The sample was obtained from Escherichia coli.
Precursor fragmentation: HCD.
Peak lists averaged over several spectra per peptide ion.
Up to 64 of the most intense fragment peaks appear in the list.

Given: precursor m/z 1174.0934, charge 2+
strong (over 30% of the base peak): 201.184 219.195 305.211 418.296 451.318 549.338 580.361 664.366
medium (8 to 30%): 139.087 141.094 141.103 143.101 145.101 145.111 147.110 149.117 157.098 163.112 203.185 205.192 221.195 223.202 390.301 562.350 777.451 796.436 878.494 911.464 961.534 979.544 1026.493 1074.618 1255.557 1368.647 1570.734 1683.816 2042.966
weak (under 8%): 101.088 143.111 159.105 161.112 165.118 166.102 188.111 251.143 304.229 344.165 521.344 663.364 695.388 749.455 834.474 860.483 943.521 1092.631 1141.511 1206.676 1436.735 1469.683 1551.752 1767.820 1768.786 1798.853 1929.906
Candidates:
1. [iTRAQ8plex]-LMDLTTLNDDDTDEK[iTRAQ8plex] [99%]
Modified residues: an iTRAQ 8-plex tag on the N-terminus and an iTRAQ 8-plex tag on K15
Intensity explained: 57%
Organism: Escherichia coli
Order taken from the database: none
Ion assignments:
- whole tag, 305.21
- a1, 390.30
- b1, 418.30
- y1, 451.32
- a2, 521.34
- b2, 549.34
- y2-H2O, 562.35
- y2, 580.36
- b3, 664.37
- y3, 695.39
- a4, 749.46
- b4, 777.45
- y4, 796.44
- b5-H2O, 860.48
- b5, 878.49
- y5, 911.46
- b6-H2O, 961.53
- b6, 979.54
- y6, 1026.49
- b7-H2O, 1074.62
- b7, 1092.63
- y7, 1141.51
- b8, 1206.68
- y8, 1255.56
- y9, 1368.65
- b10, 1436.74
- y10, 1469.68
- b11, 1551.75
- y11, 1570.73
- y12, 1683.82
- b13, 1767.82
- y13, 1798.85
- y14, 1929.91